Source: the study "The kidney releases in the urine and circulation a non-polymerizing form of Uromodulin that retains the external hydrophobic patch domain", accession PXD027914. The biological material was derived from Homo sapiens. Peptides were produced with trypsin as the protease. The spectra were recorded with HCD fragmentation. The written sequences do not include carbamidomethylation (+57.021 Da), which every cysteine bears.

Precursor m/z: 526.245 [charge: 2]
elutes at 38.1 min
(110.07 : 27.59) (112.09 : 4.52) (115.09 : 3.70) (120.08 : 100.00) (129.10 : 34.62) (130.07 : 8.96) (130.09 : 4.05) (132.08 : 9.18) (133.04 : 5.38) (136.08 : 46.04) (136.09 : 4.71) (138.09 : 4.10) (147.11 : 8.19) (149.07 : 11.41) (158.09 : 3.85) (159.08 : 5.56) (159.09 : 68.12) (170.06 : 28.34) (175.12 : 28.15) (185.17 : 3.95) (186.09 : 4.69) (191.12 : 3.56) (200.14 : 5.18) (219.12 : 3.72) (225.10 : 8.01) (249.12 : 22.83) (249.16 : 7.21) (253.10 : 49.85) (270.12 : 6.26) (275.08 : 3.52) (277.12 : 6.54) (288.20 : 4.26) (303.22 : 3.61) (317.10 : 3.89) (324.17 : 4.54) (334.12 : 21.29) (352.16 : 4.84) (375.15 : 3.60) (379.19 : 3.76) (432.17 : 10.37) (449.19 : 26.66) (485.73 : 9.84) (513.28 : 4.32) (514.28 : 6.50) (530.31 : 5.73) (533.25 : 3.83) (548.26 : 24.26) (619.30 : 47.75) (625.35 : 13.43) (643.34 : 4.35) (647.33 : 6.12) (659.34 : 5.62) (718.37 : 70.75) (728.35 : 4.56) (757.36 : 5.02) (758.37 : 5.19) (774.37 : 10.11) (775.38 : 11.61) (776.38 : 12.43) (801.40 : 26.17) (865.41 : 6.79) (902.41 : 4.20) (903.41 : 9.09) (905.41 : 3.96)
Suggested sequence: WM[Oxidation]VAVGGCR
Certainty: 99%
Modifications: oxidation on M2
Calculated monoisotopic mass: 1050.4739 Da
Source protein: Ephrin type-B receptor 6 (EPHB6, O15197)
Position in protein: 292-300
Protein's organism: Homo sapiens
Precursor neutral mass: 1050.475 Da
Peak identities: R-17 immonium (112.09), C(cam) immonium (133.04), y1-17 (158.09), W immonium (159.09), y1 (175.12), y4^2+ (225.10), b2-64 (270.12), internal-GGC (275.08), b2 (334.12), y3-17 (375.15), y4-17 (432.17), y4 (449.19), y5 (548.26), y6 (619.30), y7 (718.37), y8-64 (801.40), y8 (865.41)